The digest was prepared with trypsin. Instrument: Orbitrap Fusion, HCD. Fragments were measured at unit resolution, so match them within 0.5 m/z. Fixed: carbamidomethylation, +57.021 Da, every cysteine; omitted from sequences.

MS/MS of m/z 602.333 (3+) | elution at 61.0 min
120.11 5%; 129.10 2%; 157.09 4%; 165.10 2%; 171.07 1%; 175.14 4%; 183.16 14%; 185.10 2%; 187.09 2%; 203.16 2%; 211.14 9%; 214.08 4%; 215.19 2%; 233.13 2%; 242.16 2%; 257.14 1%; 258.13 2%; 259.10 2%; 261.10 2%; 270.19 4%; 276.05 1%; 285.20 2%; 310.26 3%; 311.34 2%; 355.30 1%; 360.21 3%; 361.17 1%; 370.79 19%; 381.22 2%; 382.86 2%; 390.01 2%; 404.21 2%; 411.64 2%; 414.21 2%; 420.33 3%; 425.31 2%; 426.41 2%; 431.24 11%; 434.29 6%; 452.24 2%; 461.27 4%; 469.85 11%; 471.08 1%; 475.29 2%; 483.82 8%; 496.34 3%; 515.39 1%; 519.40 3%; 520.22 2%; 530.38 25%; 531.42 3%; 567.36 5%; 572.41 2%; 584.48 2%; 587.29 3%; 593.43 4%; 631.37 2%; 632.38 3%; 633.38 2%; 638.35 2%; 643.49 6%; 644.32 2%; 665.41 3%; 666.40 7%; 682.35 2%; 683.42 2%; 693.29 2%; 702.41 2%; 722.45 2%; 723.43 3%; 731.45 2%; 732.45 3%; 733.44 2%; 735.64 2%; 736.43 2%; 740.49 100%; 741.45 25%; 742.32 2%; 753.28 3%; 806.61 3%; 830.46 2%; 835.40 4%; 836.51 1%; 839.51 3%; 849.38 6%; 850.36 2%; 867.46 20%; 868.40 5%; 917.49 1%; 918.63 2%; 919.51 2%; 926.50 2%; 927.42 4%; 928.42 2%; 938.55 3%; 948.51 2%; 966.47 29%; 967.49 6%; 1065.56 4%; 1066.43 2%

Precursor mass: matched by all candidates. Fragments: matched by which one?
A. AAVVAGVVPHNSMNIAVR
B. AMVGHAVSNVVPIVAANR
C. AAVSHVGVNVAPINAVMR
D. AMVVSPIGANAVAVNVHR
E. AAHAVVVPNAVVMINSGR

Choice B (AMVGHAVSNVVPIVAANR). b and y ions that find a matching peak: 6 for A, 23 for B, 9 for C, 5 for D and 4 for E.

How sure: secure
Fragment ions: 185.10 [b2-H2O] | 203.16 [b2] | 360.21 [y3] | 370.79 [y7²⁺] | 431.24 [y4] | 434.29 [b9²⁺] | 469.85 [y9²⁺] | 483.82 [b10²⁺] | 496.34 [b5] | 530.38 [y5] | 531.42 [y5+i] | 567.36 [b6] | 643.49 [y6] | 644.32 [y6+i] | 666.40 [b7] | 740.49 [y7] | 741.45 [y7+i] | 839.51 [y8] | 867.46 [b9] | 868.40 [b9+i] | 966.47 [b10] | 967.49 [b10+i] | 1065.56 [b11] | 1066.43 [b11+i]